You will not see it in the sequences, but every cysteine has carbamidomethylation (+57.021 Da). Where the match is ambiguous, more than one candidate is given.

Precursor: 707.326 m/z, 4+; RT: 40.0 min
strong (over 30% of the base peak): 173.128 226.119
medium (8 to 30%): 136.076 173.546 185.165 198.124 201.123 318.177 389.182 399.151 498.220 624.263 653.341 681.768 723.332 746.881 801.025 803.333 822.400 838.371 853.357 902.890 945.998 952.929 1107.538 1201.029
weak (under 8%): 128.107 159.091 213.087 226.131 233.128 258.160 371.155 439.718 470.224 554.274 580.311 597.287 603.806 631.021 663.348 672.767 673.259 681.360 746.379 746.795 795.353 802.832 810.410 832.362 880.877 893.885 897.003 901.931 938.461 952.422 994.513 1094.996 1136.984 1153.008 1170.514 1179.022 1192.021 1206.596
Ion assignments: {"173.128": "a2", "226.119": "internal PQ", "853.357": "y15²⁺", "681.768": "y12²⁺", "1201.029": "y22²⁺", "902.890": "y16²⁺", "399.151": "internal PDGE", "198.124": "internal PQ-CO", "498.220": "internal PDGEV", "624.263": "internal PQPDGE", "201.123": "b2", "952.929": "y17²⁺ M+1", "136.076": "immonium Y", "318.177": "y3", "803.333": "y14²⁺ M+1", "673.259": "y12-NH3²⁺", "952.422": "y17²⁺", "802.832": "y14²⁺", "580.311": "y5", "1094.996": "y20²⁺", "1192.021": "y22-H2O²⁺", "681.360": "y6", "893.885": "y16-H2O²⁺", "938.461": "y9", "597.287": "internal PDGEVV", "663.348": "y6-H2O", "672.767": "y12-H2O²⁺", "213.087": "internal PD"}
Interpretation: SIPQPDGEVVVTLEPCEGAETYVNGK and a calcium ion in place of two protons (+37.947 Da), position not fixed by the fragments (prob. 90%)
From protein: Kinesin-like protein KIF1C (KIF1C, O43896); Species: Homo sapiens

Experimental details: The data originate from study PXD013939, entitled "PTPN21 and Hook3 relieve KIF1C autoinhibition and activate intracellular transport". Species sampled: Homo sapiens. Recorded for this sample: material: purified recombinant KIF1C-GFP with PTPN21 FERM domain; treatment: PTPN21 FERM domain; salt: 150 mM NaCl. Protease used: trypsin. Acquired on Orbitrap Fusion.